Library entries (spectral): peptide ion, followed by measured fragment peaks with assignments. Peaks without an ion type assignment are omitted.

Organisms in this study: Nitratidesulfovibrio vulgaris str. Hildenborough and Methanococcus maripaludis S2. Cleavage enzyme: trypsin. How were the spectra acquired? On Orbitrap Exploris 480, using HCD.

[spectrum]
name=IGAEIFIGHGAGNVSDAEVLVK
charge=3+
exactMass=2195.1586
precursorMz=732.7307
#质荷比	相对强度	归属
102.056	0.22	immonium E
110.072	0.53	immonium H
120.081	0.74	immonium F
129.103	0.71	y1-H2O+
130.087	0.18	y1-NH3+
143.118	0.42	a2+
147.113	0.38	y1+
171.114	0.92	b2+
242.151	0.38	b3+
246.184	0.20	y2+
258.110	0.27	int(GAE)
343.200	0.26	a4+
359.268	0.25	y3+
371.194	0.56	b4+
458.337	0.13	y4+
658.419	0.16	y6+
698.378	0.50	y14++
726.881	0.28	y15++
773.447	0.15	y7+
783.416	0.30	y16++
856.959	0.66	y17++
860.478	0.57	y8+
913.500	0.49	y18++
969.511	0.15	y19-NH3++
978.026	0.27	y19++
1013.540	0.30	y20++
1033.533	0.22	y21-NH3++
1042.054	1.00	y21++
1130.604	0.20	y11+
1258.664	0.37	y13+
1452.753	0.17	y15+
P(correct): 99%